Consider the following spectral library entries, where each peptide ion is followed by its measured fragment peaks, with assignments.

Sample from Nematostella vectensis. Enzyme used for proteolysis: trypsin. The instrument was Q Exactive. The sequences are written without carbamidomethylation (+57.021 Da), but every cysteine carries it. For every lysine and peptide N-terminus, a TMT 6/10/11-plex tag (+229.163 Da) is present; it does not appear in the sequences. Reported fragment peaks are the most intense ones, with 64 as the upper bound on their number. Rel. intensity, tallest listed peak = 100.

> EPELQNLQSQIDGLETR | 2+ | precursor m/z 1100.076
133.043 10
158.092 7 y1-17
175.118 25 y1
176.159 16
186.112 14
187.143 5
199.107 6 int. PE-28
214.107 16
215.138 6
227.101 10 int. PE
230.169 87 intact tag
259.139 7 y2-17
272.159 23
276.166 43 y2
297.143 36
315.154 35
331.217 56 a1
343.233 5
356.191 5 int. LQN
359.211 100 b1
376.274 31
382.232 4
405.208 5 y3
410.227 26
428.238 13
456.265 5 b2
485.259 53
523.342 45
557.310 9 a3
575.313 97 y5
584.327 5
585.304 24 b3
638.369 16
670.395 5 a4
690.337 10 y6
698.390 14 b4
709.404 13
810.453 13
826.448 13 b5
921.470 7
940.490 12 b6
1018.511 12 y9
1053.575 8 b7
1146.575 8 y10
1181.629 9 b8
1196.579 7
1253.596 4
1259.646 7 y11
1357.666 5
1367.637 4
1373.691 8 y12
1501.747 7 y13
1614.824 5 y14
1616.704 11
1624.825 6 b12
1625.834 17
1772.790 5
1840.928 11 y16
1841.936 46
2024.964 5
2042.015 11
2043.016 24
2043.992 6
2182.130 16
ID confidence: 99%

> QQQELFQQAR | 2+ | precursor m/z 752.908
101.071 8 imm. Q
110.071 11
112.087 6 imm. R-17
120.081 20 imm. F
136.075 9
138.055 5
140.047 42
155.081 6
158.092 12 y1-17
158.136 6
164.047 7
168.065 13
175.118 36 y1
176.159 16
188.159 7
229.129 5 y2-17
230.169 100 intact tag
244.149 15
247.196 6
255.144 4
266.078 8
273.211 4
276.133 5
284.088 5
289.094 4
307.104 11
316.217 6
325.114 8
330.233 10 a1
339.176 5
343.253 4
344.212 76
356.703 6
358.228 18 b1
376.274 23
473.327 16
479.280 36
486.285 9 b2
507.275 50
542.314 4
587.320 7
604.325 5
649.339 5 y5
689.380 54
735.385 25
736.351 11
743.384 13 b4
744.891 22
762.423 8 y6
856.464 9 b5
877.463 4
891.464 4 y7
919.497 4
956.446 4
1003.522 5
1019.516 5 y8
1147.553 4
1148.573 11
1276.632 6
1330.649 7
1346.665 5
1347.673 32
1348.677 75
1366.222 4
ID confidence: 99%

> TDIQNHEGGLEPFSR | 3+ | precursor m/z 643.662
101.071 6 imm. Q
102.055 3 imm. E
110.071 100 imm. H
112.087 3 imm. R-17
120.081 4 imm. F
136.075 2
158.092 4 y1-17
175.118 17 y1
207.087 3
217.133 4
224.113 6 int. NH-28
230.169 9 intact tag
235.082 4
245.127 4 y2-17
249.097 3 int. HE-18
252.108 3 int. NH
262.150 3 y2
267.108 5 int. HE
331.216 3 b1
332.159 2 int. PFS
460.741 2 b6-18^2+
489.244 10 y4-17
506.271 29 y4
531.332 4 a3
559.327 17 b3
576.353 4
635.312 5 y5
637.655 2 precursor-18^3+
659.390 3 a4
686.392 2
687.385 23 b4
703.842 2 b11-17^2+
704.409 5
748.398 3 y6
756.406 2
773.432 7 a5
801.427 39 b5
805.417 6 y7
844.427 2 y8-18
862.439 42 y8
876.439 3
891.479 35
910.492 14 a6
921.460 8 b6-17
938.486 11 b6
973.470 5 y9-18
991.480 22 y9
1001.466 2
1022.507 4
1039.537 4 a7
1050.503 5 b7-17
1067.527 9 b7
1107.523 3 b8-17
1124.548 3 b8
1128.539 5 y10
1164.546 4 b9-17
1181.574 5 b9
1190.517 2
1221.632 3
1223.639 7
1266.660 3 a10
1294.657 2 b10
1893.924 2
1911.940 5
ID confidence: 99%